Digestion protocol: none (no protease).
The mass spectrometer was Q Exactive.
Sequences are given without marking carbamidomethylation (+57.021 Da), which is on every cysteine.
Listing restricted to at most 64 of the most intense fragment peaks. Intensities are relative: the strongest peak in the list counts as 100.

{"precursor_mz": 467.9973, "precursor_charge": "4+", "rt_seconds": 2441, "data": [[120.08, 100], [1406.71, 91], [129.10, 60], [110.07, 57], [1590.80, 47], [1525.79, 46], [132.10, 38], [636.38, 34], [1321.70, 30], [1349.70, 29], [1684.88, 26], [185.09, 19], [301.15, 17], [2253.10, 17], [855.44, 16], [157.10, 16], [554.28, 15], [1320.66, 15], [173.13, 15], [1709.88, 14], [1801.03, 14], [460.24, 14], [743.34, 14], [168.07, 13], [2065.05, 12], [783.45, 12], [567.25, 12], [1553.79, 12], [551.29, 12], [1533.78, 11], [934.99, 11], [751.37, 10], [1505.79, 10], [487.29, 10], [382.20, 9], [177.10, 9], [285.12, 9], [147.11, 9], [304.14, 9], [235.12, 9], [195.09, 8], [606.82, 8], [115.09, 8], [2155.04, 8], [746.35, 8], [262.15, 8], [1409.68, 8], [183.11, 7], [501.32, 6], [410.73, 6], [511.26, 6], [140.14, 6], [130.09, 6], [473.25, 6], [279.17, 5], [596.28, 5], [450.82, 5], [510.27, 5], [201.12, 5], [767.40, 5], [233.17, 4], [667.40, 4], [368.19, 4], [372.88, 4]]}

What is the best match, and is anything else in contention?
SPHGKDLLFKDSAHGFL
Probability: 99%

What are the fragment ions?
110.07 = immonium H, 120.08 = immonium F, 132.10 = y1+, 157.10 = a2+, 185.09 = b2+, 279.17 = y2+, 301.15 = internal GKD, 304.14 = b3-H2O+, 368.19 = b7++, 473.25 = y4+, 511.26 = y9++, 746.35 = y7+, 767.40 = b14++, 934.99 = parent++, 1505.79 = a14+, 1533.78 = b14+, 1590.80 = b15+, 1684.88 = y15+

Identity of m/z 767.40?
The ion b14++ gives the peak at m/z 767.40; it corresponds to the first 14 residues (SPHGKDLLFKDSAH), charge 2+.

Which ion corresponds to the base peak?
m/z 120.08 corresponds to immonium F, i.e. the immonium ion of phenylalanine.

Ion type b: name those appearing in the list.
b2, b7, b14 and b15.